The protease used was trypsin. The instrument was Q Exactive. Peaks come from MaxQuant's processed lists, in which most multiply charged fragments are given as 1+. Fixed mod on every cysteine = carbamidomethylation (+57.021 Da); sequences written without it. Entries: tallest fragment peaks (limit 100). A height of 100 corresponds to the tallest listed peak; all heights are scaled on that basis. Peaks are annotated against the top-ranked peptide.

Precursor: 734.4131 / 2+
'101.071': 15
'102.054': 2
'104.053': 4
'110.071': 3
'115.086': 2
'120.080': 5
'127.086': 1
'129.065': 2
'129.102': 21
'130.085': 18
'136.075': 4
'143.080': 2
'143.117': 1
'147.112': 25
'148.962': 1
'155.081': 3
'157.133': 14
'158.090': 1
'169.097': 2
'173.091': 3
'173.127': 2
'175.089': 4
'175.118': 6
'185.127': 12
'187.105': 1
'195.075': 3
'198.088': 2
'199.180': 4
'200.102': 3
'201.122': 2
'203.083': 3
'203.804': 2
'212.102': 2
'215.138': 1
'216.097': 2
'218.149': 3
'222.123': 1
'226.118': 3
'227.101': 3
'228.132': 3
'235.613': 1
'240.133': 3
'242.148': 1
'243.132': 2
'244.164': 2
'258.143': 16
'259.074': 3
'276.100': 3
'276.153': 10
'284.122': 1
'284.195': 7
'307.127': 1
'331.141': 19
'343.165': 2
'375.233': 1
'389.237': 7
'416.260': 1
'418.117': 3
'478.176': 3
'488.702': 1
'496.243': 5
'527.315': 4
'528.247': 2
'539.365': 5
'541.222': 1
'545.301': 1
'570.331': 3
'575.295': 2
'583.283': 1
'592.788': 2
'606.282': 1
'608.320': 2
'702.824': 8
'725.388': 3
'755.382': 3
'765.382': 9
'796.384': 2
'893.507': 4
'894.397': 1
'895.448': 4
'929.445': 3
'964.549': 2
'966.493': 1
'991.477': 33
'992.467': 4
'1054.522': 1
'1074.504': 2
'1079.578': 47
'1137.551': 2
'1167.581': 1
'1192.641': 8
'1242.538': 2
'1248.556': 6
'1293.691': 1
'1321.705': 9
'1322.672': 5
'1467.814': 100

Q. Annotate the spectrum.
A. 147.112 y1+ +K, 276.153 y2+ +E, 389.237 y3+ +L, 575.295 y5+ +AD, 929.445 y9+, 185.127 b2+ +AI, 284.195 b3+ +V, 539.365 b5+ +VR, 893.507 b9+, 964.549 b10+ +A, 1079.578 b11+ +D, 1321.705 b13+ +LE, 129.102 y1-H2O+, 130.085 y1-NH3+, 258.143 y2-H2O+, 1167.581 y11-NH3+, 157.133 a2+, 1467.814 prec+, 226.118 int(PAG), 541.222 int(PAGEAD), 102.054 E immonium

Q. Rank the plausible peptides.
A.
1) AIVVRPAGEADLEK, 99%